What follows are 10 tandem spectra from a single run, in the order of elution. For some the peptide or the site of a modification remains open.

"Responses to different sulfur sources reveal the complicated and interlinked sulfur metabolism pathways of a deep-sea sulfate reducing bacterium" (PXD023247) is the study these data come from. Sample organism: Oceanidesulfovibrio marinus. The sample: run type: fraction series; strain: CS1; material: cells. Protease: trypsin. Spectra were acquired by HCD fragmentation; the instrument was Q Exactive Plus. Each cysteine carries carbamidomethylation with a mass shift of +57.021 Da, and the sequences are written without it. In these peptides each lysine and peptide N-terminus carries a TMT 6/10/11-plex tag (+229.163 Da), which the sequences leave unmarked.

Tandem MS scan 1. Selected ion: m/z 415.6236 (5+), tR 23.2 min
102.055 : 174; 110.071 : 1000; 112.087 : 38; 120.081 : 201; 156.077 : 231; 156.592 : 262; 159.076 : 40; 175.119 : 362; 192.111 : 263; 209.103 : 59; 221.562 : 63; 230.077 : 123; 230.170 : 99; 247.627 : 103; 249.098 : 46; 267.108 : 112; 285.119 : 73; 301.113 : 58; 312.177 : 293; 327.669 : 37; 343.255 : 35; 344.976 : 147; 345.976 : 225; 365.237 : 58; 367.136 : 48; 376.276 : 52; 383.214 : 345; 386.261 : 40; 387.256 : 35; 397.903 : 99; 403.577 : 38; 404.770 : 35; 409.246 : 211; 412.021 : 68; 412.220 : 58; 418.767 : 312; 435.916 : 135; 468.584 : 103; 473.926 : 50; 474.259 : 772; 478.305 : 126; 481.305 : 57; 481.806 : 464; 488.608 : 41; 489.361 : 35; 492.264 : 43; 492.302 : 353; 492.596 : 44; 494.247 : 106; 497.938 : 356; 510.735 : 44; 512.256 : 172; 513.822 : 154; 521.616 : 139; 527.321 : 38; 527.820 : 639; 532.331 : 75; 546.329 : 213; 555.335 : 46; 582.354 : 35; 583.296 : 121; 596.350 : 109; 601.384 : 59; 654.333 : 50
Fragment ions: nothing assigned
Putative IDs: no confident match

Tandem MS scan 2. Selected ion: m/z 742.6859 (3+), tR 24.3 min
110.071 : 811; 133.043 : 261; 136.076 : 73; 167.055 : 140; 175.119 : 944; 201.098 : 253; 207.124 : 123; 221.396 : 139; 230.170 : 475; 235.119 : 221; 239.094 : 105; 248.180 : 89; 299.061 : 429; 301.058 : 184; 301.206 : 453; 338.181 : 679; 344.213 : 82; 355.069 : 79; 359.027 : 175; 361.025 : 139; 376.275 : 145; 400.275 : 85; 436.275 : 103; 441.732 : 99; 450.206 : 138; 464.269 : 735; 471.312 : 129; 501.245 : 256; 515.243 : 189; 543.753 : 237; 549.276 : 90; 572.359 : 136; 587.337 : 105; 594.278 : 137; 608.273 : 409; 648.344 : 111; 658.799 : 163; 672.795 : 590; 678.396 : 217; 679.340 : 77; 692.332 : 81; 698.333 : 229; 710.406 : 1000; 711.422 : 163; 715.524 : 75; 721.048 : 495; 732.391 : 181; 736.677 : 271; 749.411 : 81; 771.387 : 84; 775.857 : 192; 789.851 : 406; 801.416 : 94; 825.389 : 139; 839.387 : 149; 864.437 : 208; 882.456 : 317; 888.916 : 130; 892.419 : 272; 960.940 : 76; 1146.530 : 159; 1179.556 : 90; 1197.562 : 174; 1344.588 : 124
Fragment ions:
110.071	imm(H)
133.043	imm(C(cam))
175.119	y_1
207.124	internal PH-CO
230.170	tag ion
235.119	internal PH
400.275	b_2
441.732	y_7^2
450.206	y_3
471.312	b_3
515.243	b_7^2
543.753	b_8^2
549.276	y_4
572.359	b_4
608.273	b_9^2
648.344	y_5
672.795	b_10^2
732.391	b_5
736.677	precursor-H2O^3
789.851	b_12^2
839.387	b_13^2
882.456	y_7
888.916	b_14^2
892.419	b_6
1179.556	y_10-H2O
1197.562	y_10
1344.588	b_10
Putative IDs:
#1 GLATCCHGEEPHVVGW(diox)R: 0.90
Molecular formula: C91[13C]4H145N28[15N]O29S2 | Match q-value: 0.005

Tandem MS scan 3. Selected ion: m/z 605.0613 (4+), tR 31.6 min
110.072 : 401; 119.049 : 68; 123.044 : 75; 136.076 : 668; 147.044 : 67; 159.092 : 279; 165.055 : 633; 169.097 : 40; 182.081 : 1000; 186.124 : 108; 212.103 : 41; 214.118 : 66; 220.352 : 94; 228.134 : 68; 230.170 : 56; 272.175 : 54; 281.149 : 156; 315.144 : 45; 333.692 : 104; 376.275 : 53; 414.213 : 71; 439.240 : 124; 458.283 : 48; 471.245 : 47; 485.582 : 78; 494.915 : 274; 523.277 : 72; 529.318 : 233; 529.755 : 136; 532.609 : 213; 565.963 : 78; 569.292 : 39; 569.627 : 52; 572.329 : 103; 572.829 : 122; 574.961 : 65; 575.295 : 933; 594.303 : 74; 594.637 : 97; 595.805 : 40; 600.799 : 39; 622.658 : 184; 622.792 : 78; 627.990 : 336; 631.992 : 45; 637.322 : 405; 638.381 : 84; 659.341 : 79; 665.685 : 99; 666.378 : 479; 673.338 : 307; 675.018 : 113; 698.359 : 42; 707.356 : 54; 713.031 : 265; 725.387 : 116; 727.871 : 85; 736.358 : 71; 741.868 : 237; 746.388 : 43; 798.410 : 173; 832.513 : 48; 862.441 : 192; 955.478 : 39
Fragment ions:
110.072	imm(H)
136.076	imm(Y)
159.092	imm(W)
182.081	y_1
186.124	internal NV-CO
212.103	internal PN
214.118	internal NV
228.134	internal IN
230.170	tag ion
281.149	y_2
315.144	internal QW
333.692	b_4^2
414.213	internal WIN
439.240	b_6^2
458.283	b_2
494.915	b_11^3
529.318	b_3
532.609	b_12^3
575.295	b_13^3
595.805	b_9-H2O^2
600.799	precursor-NH3^4
637.322	b_14^3
638.381	a_4
666.378	b_4
673.338	b_10^2
675.018	b_15^3
713.031	b_16^3
741.868	b_11^2
798.410	b_12^2
862.441	b_13^2
955.478	b_14^2
Putative IDs:
#1 EVAHPNTTEHHIQWINVY: 0.99
Molecular formula: C107[13C]4H162N29[15N]O31 | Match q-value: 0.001 | Species: Oceanidesulfovibrio marinus

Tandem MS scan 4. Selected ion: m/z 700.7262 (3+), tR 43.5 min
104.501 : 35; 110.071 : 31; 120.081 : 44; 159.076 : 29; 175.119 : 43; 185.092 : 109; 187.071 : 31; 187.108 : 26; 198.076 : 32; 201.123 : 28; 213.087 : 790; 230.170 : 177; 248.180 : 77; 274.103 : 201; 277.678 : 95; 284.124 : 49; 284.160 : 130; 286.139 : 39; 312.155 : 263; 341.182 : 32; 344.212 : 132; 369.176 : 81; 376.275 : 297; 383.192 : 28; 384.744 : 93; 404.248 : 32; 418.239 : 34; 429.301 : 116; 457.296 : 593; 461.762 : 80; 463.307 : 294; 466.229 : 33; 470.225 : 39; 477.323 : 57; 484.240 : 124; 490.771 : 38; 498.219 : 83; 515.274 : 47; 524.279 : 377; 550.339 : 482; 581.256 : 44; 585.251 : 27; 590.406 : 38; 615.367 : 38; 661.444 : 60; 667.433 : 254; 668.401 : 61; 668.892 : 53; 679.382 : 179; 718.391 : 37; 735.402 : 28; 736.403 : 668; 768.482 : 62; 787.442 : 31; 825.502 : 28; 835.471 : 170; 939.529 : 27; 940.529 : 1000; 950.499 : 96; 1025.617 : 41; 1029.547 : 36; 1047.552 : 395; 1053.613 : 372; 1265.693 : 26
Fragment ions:
159.076	internal TG
185.092	internal PD-CO
187.071	internal GE
213.087	internal PD
230.170	tag ion
274.103	internal TGD
286.139	internal GDI
312.155	internal PDV
344.212	b_1
369.176	internal PDVG
376.275	y_1
383.192	internal GDIP
418.239	y_6^2
429.301	a_2
457.296	b_2
463.307	y_2
484.240	internal PLTGD
498.219	internal PDVGE
515.274	y_8-H2O^2
524.279	y_8^2
550.339	y_3
585.251	internal PDVGES
667.433	b_4
679.382	y_4
718.391	y_5-H2O
736.403	y_5
768.482	b_5
825.502	b_6
835.471	y_6
940.529	b_7
950.499	y_7
1025.617	a_8
1029.547	y_8-H2O
1047.552	y_8
1053.613	b_8
1265.693	b_10
Putative IDs:
#1 NIPLTGDIPDVGESSK: 0.99
Molecular formula: C86[13C]8H156N20[15N]2O31 | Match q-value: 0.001 | Species: Oceanidesulfovibrio marinus

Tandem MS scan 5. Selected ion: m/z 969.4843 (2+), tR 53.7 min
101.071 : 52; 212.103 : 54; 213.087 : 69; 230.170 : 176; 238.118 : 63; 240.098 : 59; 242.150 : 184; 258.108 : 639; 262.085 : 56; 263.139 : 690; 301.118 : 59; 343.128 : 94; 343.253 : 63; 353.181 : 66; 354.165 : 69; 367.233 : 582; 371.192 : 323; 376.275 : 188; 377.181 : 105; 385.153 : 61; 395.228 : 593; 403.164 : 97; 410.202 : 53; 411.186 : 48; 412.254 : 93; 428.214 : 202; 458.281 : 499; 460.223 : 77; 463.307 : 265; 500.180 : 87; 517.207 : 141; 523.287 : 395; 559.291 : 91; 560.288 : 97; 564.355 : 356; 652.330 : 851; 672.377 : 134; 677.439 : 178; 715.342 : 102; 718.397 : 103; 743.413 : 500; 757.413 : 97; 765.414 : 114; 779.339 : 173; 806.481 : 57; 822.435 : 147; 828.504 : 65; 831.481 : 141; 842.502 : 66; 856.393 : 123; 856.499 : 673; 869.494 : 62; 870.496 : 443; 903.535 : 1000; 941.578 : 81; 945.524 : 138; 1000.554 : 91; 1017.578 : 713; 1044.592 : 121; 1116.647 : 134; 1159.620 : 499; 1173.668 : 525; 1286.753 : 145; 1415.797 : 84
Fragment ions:
230.170	tag ion
263.139	y_2
343.253	b_1
377.181	y_3
458.281	b_2
715.342	y_7-CH4SO
718.397	b_4
779.339	y_7
831.481	b_5
945.524	b_6
1044.592	b_7
1159.620	b_8
Putative IDs:
#1 LDPYINVDPGTM(ox)NPF: 0.95
Molecular formula: C85[13C]4H133N18[15N]O27S | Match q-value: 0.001 | Species: Oceanidesulfovibrio marinus

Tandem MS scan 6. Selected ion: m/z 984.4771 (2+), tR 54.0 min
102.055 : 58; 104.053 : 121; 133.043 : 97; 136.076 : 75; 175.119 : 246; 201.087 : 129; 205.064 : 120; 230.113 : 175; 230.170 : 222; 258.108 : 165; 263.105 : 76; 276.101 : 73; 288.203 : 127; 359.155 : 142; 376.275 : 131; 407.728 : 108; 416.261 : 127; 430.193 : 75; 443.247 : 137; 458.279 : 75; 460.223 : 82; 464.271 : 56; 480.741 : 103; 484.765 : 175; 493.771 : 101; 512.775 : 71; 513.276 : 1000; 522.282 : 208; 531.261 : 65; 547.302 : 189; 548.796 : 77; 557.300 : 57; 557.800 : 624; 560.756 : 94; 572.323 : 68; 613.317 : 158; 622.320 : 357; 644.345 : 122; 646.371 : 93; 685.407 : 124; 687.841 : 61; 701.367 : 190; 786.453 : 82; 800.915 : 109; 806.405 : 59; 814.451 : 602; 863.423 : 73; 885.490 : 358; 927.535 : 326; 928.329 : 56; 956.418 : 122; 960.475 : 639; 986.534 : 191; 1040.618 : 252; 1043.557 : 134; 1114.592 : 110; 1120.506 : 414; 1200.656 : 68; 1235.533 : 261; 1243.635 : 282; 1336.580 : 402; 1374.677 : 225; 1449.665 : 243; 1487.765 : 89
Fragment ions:
104.053	imm(M)
133.043	imm(C(cam))
230.170	tag ion
460.223	b_2
531.261	b_3
644.345	b_4
701.367	b_5
786.453	a_6
814.451	b_6
927.535	b_7
928.329	y_9
1040.618	b_8
1200.656	b_9
Putative IDs:
#1 DDALGILICGTGQGM(ox)AM: 0.95
Molecular formula: C78[13C]4H139N20[15N]O28S3 | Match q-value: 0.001 | Species: Oceanidesulfovibrio marinus

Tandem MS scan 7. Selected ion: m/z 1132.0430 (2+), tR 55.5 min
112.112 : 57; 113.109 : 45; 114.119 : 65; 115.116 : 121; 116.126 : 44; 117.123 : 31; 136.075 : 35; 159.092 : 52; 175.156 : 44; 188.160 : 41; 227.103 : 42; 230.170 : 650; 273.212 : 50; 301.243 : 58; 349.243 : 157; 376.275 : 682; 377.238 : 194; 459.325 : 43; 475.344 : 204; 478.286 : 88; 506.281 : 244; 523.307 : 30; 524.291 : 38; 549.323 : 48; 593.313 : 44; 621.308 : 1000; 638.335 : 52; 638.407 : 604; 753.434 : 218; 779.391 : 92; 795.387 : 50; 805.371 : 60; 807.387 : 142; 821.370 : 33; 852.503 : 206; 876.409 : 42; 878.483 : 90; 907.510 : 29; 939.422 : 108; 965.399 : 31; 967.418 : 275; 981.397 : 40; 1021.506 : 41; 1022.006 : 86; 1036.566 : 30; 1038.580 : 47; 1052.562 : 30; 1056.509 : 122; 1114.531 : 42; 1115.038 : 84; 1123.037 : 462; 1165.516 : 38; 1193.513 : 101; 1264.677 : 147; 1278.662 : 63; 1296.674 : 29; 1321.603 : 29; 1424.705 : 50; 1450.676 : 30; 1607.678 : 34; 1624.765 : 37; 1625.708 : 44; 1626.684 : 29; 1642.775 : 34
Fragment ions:
136.075	imm(Y)
159.092	imm(W)
227.103	internal PE
230.170	tag ion
349.243	a_1
376.275	y_1
377.238	b_1
475.344	y_2
478.286	a_2
506.281	b_2
593.313	a_3
621.308	b_3
638.407	y_3
753.434	y_4
779.391	a_4
807.387	b_4
852.503	y_5
939.422	a_5
967.418	b_5
1052.562	y_6-H2O
1123.037	precursor-H2O^2
1165.516	a_7
1193.513	b_7
1278.662	y_8-H2O
1296.674	y_8
1607.678	b_10-H2O
1624.765	y_10-H2O
1642.775	y_10
Putative IDs:
#1 FEDWCPEW(diox)VDYVK: 0.85
Molecular formula: C100[13C]8H149N19[15N]2O30S | Species: Oceanidesulfovibrio marinus

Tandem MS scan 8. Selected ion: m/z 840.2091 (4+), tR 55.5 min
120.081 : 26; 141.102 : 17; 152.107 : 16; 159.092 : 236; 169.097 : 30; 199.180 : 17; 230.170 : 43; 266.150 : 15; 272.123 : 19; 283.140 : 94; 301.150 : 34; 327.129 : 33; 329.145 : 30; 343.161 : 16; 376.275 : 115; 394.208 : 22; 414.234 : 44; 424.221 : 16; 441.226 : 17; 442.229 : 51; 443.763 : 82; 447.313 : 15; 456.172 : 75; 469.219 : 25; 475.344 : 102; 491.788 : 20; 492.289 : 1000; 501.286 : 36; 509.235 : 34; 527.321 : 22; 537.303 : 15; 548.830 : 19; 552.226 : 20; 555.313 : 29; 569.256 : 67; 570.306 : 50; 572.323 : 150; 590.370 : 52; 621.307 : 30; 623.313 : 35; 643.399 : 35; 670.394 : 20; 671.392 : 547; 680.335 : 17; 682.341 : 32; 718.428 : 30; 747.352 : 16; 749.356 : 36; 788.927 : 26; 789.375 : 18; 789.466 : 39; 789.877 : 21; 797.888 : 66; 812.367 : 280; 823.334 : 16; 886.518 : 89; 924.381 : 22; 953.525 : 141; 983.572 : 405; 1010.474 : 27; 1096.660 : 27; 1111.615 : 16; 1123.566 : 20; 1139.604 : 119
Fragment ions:
141.102	internal PA-CO
159.092	imm(W)
169.097	internal PA
230.170	tag ion
266.150	internal PPA
283.140	internal PAN
327.129	internal PDN
343.161	internal QDV
376.275	y_1
394.208	internal PPAQ
443.763	y_6^2
456.172	internal PDNE
469.219	internal PANW
475.344	y_2
492.289	y_7^2
501.286	b_3
509.235	internal PPAQD
548.830	y_8^2
569.256	internal PDNEL
572.323	b_4
590.370	y_3
643.399	a_5
671.392	b_5
682.341	internal PDNELI
718.428	y_4
789.466	y_5
886.518	y_6
953.525	b_8
983.572	y_7
1096.660	y_8
1111.615	a_9
1139.604	b_9
Putative IDs:
#1 N(deam)GVAVPANWPDNELIGNGVIIPPAQDVK selected as M+1: 0.90
Molecular formula: C146[13C]8H244N36[15N]2O45 | Species: Oceanidesulfovibrio marinus

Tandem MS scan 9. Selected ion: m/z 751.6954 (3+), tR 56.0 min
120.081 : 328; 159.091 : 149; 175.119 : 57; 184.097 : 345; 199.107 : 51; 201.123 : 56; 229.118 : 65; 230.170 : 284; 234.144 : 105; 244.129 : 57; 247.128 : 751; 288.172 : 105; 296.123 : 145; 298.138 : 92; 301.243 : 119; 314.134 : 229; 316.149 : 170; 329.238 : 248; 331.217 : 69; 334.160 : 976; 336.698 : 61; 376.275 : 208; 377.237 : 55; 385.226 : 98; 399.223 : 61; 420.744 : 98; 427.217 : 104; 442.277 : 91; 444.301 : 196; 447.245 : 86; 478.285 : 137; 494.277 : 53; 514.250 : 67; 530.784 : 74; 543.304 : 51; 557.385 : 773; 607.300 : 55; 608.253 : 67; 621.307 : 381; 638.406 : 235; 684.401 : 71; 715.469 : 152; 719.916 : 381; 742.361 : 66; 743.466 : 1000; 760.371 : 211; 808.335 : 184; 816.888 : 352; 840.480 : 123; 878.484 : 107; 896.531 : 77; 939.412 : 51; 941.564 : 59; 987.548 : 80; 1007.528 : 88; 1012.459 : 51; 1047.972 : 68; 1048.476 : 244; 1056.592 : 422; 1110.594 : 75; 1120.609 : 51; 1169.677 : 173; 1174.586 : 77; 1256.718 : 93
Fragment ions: nothing assigned
Putative IDs: unidentified

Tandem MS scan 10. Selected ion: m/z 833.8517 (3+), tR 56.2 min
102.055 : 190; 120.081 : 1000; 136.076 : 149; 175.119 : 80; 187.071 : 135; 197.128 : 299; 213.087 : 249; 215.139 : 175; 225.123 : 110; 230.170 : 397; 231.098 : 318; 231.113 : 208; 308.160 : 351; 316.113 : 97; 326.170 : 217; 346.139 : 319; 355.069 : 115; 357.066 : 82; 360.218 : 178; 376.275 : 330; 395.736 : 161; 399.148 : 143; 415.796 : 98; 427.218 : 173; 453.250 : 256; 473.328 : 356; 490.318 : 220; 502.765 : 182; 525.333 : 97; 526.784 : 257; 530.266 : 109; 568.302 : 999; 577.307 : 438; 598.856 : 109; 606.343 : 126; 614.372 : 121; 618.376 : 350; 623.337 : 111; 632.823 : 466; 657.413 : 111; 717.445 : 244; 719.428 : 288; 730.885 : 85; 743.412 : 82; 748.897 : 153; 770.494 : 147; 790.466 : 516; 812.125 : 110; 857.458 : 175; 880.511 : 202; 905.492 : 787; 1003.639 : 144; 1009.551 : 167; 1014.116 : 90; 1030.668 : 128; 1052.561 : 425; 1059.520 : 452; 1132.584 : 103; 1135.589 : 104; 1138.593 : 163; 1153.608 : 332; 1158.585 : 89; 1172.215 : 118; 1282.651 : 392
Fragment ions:
102.055	imm(E)
230.170	tag ion
376.275	y_1
415.796	y_3^2
473.328	y_2
657.413	b_5
770.494	b_6
1014.116	b_16^2
1030.668	y_5
Putative IDs:
#1 SVAGLLLTTEAAIAEKPK: 0.80